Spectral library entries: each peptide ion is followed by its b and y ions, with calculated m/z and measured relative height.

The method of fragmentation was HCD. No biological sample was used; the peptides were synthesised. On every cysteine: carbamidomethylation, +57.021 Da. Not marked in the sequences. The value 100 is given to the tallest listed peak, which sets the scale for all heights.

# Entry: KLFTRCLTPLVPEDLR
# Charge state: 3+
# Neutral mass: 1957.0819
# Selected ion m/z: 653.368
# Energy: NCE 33
m/z:175.119, y:23, annotation:y1
m/z:242.186, y:6, annotation:b2
m/z:288.203, y:100, annotation:y2
m/z:315.166, y:30, annotation:y5 2+
m/z:364.701, y:2, annotation:y6 2+
m/z:403.230, y:8, annotation:y3
m/z:403.721, y:1, annotation:b6 2+
m/z:460.263, y:4, annotation:b7 2+
m/z:469.769, y:4, annotation:y8 2+
m/z:510.787, y:13, annotation:b8 2+
m/z:532.273, y:7, annotation:y4
m/z:559.313, y:14, annotation:b9 2+
m/z:615.855, y:16, annotation:b10 2+
m/z:629.325, y:95, annotation:y5
m/z:646.404, y:1, annotation:b5
m/z:665.389, y:5, annotation:b11 2+
m/z:728.394, y:18, annotation:y6
m/z:785.424, y:3, annotation:y13 2+
m/z:841.478, y:7, annotation:y7
m/z:858.959, y:20, annotation:y14 2+
m/z:892.492, y:2, annotation:b15 2+
m/z:915.501, y:13, annotation:y15 2+
m/z:919.518, y:2, annotation:b7
m/z:938.531, y:25, annotation:y8
m/z:1020.566, y:7, annotation:b8
m/z:1039.578, y:2, annotation:y9
m/z:1230.703, y:3, annotation:b10
m/z:1329.771, y:1, annotation:b11

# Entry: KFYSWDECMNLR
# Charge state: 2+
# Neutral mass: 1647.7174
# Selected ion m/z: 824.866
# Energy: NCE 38
m/z:175.119, y:65, annotation:y1
m/z:276.171, y:19, annotation:b2
m/z:288.203, y:8, annotation:y2
m/z:402.246, y:19, annotation:y3
m/z:439.234, y:19, annotation:b3
m/z:533.286, y:10, annotation:y4
m/z:693.317, y:48, annotation:y5
m/z:822.360, y:96, annotation:y6
m/z:937.387, y:71, annotation:y7
m/z:1123.466, y:54, annotation:y8
m/z:1210.498, y:100, annotation:y9
m/z:1373.561, y:77, annotation:y10
m/z:1520.630, y:48, annotation:y11

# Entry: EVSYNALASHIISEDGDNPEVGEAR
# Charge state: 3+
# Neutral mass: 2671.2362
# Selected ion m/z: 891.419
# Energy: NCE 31
m/z:175.119, y:16, annotation:y1
m/z:229.118, y:28, annotation:b2
m/z:246.156, y:38, annotation:y2
m/z:316.150, y:11, annotation:b3
m/z:375.199, y:4, annotation:y3
m/z:379.196, y:32, annotation:y7 2+
m/z:432.220, y:56, annotation:y4
m/z:531.289, y:43, annotation:y5
m/z:593.257, y:1, annotation:b5
m/z:660.331, y:19, annotation:y6
m/z:664.294, y:3, annotation:b6
m/z:757.384, y:100, annotation:y7
m/z:777.378, y:1, annotation:b7
m/z:848.415, y:1, annotation:b8
m/z:869.406, y:7, annotation:y16 2+
m/z:871.427, y:43, annotation:y8
m/z:912.922, y:4, annotation:y17 2+
m/z:935.447, y:1, annotation:b9
m/z:948.440, y:4, annotation:y18 2+
m/z:986.454, y:8, annotation:y9
m/z:1004.982, y:6, annotation:y19 2+
m/z:1040.501, y:8, annotation:y20 2+
m/z:1043.475, y:29, annotation:y10
m/z:1072.506, y:5, annotation:b10
m/z:1097.522, y:8, annotation:y21 2+
m/z:1158.502, y:19, annotation:y11
m/z:1179.054, y:5, annotation:y22 2+
m/z:1185.590, y:5, annotation:b11
m/z:1214.051, y:5, annotation:b23 2+
m/z:1222.570, y:17, annotation:y23 2+
m/z:1287.545, y:10, annotation:y12
m/z:1298.674, y:5, annotation:b12
m/z:1374.577, y:40, annotation:y13
m/z:1385.706, y:2, annotation:b13
m/z:1487.661, y:27, annotation:y14
m/z:1514.749, y:1, annotation:b14
m/z:1600.745, y:11, annotation:y15
m/z:1737.804, y:2, annotation:y16
m/z:1801.824, y:1, annotation:b17
m/z:1824.836, y:4, annotation:y17
m/z:1895.873, y:3, annotation:y18
m/z:1915.867, y:1, annotation:b18

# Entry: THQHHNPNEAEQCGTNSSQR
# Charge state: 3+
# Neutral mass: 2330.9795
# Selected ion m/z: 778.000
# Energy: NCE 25
m/z:239.114, y:14, annotation:b2
m/z:390.210, y:10, annotation:y3
m/z:483.718, y:9, annotation:b8 2+
m/z:519.225, y:12, annotation:y9 2+
m/z:548.239, y:43, annotation:b9 2+
m/z:583.758, y:64, annotation:b10 2+
m/z:641.290, y:14, annotation:b5
m/z:648.279, y:98, annotation:b11 2+
m/z:712.309, y:100, annotation:b12 2+
m/z:749.354, y:72, annotation:y7
m/z:755.333, y:35, annotation:b6
m/z:789.334, y:57, annotation:y14 2+
m/z:792.324, y:61, annotation:b13 2+
m/z:846.356, y:16, annotation:y15 2+
m/z:871.358, y:14, annotation:b15 2+
m/z:909.384, y:55, annotation:y8
m/z:966.429, y:12, annotation:b8
m/z:1037.443, y:44, annotation:y9
m/z:1047.444, y:18, annotation:y18 2+
m/z:1166.485, y:30, annotation:y10
m/z:1237.523, y:29, annotation:y11
m/z:1295.551, y:9, annotation:b11

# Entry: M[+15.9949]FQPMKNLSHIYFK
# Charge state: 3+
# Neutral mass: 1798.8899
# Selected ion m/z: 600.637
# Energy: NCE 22
m/z:295.111, y:25, annotation:b2
m/z:423.170, y:38, annotation:b3
m/z:689.371, y:100, annotation:y11 2+
m/z:753.400, y:12, annotation:y12 2+
m/z:794.420, y:12, annotation:y6
m/z:827.399, y:12, annotation:b13 2+

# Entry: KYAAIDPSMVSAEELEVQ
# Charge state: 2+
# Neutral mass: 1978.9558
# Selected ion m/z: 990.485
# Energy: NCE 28
m/z:147.076, y:92, annotation:y1
m/z:246.145, y:100, annotation:y2
m/z:292.166, y:4, annotation:b2
m/z:363.203, y:9, annotation:b3
m/z:375.187, y:13, annotation:y3
m/z:434.240, y:15, annotation:b4
m/z:488.271, y:10, annotation:y4
m/z:538.776, y:4, annotation:b10 2+
m/z:547.324, y:54, annotation:b5
m/z:582.292, y:7, annotation:b11 2+
m/z:617.810, y:7, annotation:b12 2+
m/z:662.351, y:66, annotation:b6
m/z:682.332, y:34, annotation:b13 2+
m/z:746.357, y:3, annotation:y6
m/z:746.853, y:66, annotation:b14 2+
m/z:803.395, y:26, annotation:b15 2+
m/z:846.436, y:7, annotation:b8
m/z:867.916, y:23, annotation:b16 2+
m/z:904.426, y:5, annotation:y8
m/z:917.451, y:11, annotation:b17 2+
m/z:977.476, y:21, annotation:b9
m/z:1076.544, y:45, annotation:b10
m/z:1163.577, y:13, annotation:b11
m/z:1234.614, y:13, annotation:b12
m/z:1318.620, y:5, annotation:y12
m/z:1363.656, y:13, annotation:b13
m/z:1492.699, y:8, annotation:b14
m/z:1605.783, y:2, annotation:b15

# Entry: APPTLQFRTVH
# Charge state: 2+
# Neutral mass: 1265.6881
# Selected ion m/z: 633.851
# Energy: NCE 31
m/z:156.077, y:23, annotation:y1
m/z:169.097, y:27, annotation:b2
m/z:255.145, y:2, annotation:y2
m/z:266.150, y:3, annotation:b3
m/z:356.193, y:1, annotation:y3
m/z:367.198, y:3, annotation:b4
m/z:450.756, y:1, annotation:y7 2+
m/z:480.282, y:3, annotation:b5
m/z:501.280, y:2, annotation:y8 2+
m/z:506.782, y:2, annotation:b9 2+
m/z:512.294, y:3, annotation:y4
m/z:549.806, y:26, annotation:y9 2+
m/z:556.317, y:1, annotation:b10 2+
m/z:598.333, y:100, annotation:y10 2+
m/z:608.340, y:1, annotation:b6
m/z:659.362, y:9, annotation:y5
m/z:787.421, y:12, annotation:y6
m/z:900.505, y:8, annotation:y7
m/z:1001.553, y:11, annotation:y8
m/z:1012.557, y:2, annotation:b9
m/z:1098.605, y:83, annotation:y9
m/z:1111.626, y:10, annotation:b10

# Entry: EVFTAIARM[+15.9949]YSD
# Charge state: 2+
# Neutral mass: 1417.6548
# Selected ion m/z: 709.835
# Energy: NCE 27
m/z:134.045, y:6, annotation:y1
m/z:221.077, y:32, annotation:y2
m/z:229.118, y:84, annotation:b2
m/z:376.187, y:24, annotation:b3
m/z:384.140, y:7, annotation:y3
m/z:444.751, y:4, annotation:b8 2+
m/z:477.234, y:17, annotation:b4
m/z:518.268, y:8, annotation:b9 2+
m/z:548.271, y:20, annotation:b5
m/z:595.779, y:12, annotation:y10 2+
m/z:661.356, y:8, annotation:b6
m/z:687.277, y:37, annotation:y5
m/z:758.314, y:100, annotation:y6
m/z:871.398, y:93, annotation:y7
m/z:888.494, y:11, annotation:b8
m/z:942.435, y:86, annotation:y8
m/z:1035.529, y:15, annotation:b9
m/z:1043.483, y:69, annotation:y9
m/z:1190.551, y:60, annotation:y10
m/z:1198.593, y:14, annotation:b10

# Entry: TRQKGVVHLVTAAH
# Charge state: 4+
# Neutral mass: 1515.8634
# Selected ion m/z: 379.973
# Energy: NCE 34
m/z:156.077, y:100, annotation:y1
m/z:227.114, y:28, annotation:y2
m/z:258.156, y:9, annotation:b2
m/z:286.169, y:2, annotation:b5 2+
m/z:298.151, y:11, annotation:y3
m/z:302.847, y:4, annotation:b8 3+
m/z:335.703, y:4, annotation:b6 2+
m/z:374.709, y:7, annotation:y7 2+
m/z:385.238, y:7, annotation:b7 2+
m/z:386.215, y:4, annotation:b3
m/z:399.199, y:26, annotation:y4
m/z:424.243, y:3, annotation:y8 2+
m/z:453.767, y:62, annotation:b8 2+
m/z:498.267, y:11, annotation:y5
m/z:502.288, y:2, annotation:y10 2+
m/z:510.309, y:11, annotation:b9 2+
m/z:514.310, y:3, annotation:b4
m/z:559.843, y:1, annotation:b10 2+
m/z:571.331, y:2, annotation:b5
m/z:611.351, y:4, annotation:y6
m/z:670.399, y:4, annotation:b6
m/z:748.410, y:1, annotation:y7
m/z:769.468, y:4, annotation:b7

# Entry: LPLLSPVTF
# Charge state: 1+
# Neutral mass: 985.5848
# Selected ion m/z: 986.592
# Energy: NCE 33
m/z:166.086, y:7, annotation:y1
m/z:211.144, y:81, annotation:b2
m/z:267.134, y:41, annotation:y2
m/z:324.228, y:100, annotation:b3
m/z:437.312, y:31, annotation:b4
m/z:463.255, y:70, annotation:y4
m/z:524.344, y:50, annotation:b5
m/z:550.287, y:21, annotation:y5
m/z:621.397, y:6, annotation:b6
m/z:720.465, y:9, annotation:b7
m/z:873.508, y:5, annotation:y8